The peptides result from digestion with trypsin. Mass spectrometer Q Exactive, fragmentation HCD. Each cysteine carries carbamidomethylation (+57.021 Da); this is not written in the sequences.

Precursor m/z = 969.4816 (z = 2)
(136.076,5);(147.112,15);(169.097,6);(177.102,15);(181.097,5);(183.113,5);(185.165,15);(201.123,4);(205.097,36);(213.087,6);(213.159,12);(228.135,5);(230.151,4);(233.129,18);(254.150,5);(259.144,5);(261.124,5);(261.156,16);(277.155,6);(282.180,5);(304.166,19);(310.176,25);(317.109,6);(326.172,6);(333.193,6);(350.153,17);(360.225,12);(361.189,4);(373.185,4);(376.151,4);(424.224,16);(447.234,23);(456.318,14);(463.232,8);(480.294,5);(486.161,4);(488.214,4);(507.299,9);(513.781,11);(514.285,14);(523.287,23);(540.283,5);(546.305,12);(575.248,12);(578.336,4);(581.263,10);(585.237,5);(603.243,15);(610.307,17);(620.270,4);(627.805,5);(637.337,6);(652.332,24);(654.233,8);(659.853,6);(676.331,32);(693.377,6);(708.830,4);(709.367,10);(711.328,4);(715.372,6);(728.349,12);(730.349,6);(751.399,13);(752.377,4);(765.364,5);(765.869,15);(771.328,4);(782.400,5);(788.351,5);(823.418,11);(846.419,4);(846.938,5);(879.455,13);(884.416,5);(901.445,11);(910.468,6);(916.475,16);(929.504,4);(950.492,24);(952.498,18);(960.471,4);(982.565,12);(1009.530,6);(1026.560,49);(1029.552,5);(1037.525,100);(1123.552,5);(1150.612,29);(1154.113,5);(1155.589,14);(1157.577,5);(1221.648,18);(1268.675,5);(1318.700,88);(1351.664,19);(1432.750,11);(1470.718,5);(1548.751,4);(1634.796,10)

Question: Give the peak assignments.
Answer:
1037.53,y9
1318.70,y12
205.10,b2
1150.61,y10
310.18,y2
652.33,y5
950.49,y8
523.29,y4
304.17,b3
1221.65,y11
177.10,a2
603.24,b6-NH3
147.11,y1
765.87,y14-NH3 2+
751.40,y6
879.46,y7
1432.75,y13
901.45,b9
1634.80,y15
169.10,internal PA
317.11,internal SDN
659.85,y12 2+
136.08,immonium Y
282.18,internal PAI
183.11,internal IS-H2O
884.42,b9-NH3
228.14,internal QV
788.35,b8
201.12,internal IS
373.19,b4-H2O
960.47,parent-H2O 2+
620.27,b6
771.33,b8-NH3
488.21,b5-H2O

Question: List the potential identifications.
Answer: GFVSDNPAISAQVENVYK (confident, 99%)

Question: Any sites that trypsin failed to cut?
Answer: Count: 0.

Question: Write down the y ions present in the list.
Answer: y1, y2, y4, y5, y6, y7, y8, y9, y10, y11, y12, y13 and y15.

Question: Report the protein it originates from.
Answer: Protein OSCP1 (NEMVEDRAFT_v1g129196, A7SRX4), residues 124 to 141.